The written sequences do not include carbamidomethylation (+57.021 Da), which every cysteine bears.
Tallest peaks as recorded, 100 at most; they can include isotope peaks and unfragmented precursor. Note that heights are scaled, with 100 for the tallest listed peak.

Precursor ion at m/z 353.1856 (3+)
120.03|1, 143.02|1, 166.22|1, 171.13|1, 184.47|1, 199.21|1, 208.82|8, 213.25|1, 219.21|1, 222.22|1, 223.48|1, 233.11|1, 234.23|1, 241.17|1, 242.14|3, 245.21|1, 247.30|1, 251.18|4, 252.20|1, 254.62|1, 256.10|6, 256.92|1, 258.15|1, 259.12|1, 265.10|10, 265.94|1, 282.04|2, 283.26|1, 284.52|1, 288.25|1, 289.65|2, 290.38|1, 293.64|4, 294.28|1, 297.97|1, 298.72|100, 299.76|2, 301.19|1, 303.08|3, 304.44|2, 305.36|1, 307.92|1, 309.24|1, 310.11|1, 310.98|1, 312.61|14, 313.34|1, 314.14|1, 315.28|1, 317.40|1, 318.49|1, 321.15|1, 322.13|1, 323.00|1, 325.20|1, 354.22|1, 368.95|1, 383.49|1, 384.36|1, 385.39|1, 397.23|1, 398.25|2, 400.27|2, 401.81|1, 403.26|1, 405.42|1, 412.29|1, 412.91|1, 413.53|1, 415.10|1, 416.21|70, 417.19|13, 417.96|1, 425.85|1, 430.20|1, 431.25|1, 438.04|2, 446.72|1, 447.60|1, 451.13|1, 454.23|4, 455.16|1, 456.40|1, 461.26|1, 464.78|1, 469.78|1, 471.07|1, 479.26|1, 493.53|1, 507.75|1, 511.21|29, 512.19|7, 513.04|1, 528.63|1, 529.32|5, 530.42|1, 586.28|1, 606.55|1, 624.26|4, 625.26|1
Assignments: 265.10 = b5++ or y4++, 293.64 = y5++, 303.08 = y2, 312.61 = b6-H2O++, 400.27 = y7++, 416.21 = y3, 417.19 = y3 isotope, 454.23 = b4-H2O, 455.16 = b4-H2O isotope, 511.21 = b5-H2O, 512.19 = b5-H2O isotope, 624.26 = b6-H2O, 625.26 = b6-H2O isotope
Peptide call: EERGGIIHF - 99%
Modifications: none; Calculated monoisotopic mass: 1056.5352 Da; Error: -0.3 ppm; Bond coverage: 4 of 8; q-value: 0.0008; Protein match: Acetolactate synthase, mitochondrial (ilv1, P36620)

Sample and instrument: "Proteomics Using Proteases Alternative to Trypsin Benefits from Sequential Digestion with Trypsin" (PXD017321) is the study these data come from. The material is from Schizosaccharomyces pombe OY26. Experimental condition: strain: oy26; material: whole cell lysate; extract: in-gel digest with AspN. Enzymatic digestion was performed using Asp-N. Fragmentation: CID; instrument: LTQ Orbitrap Elite. MS2 resolution: low (0.5 m/z tolerance).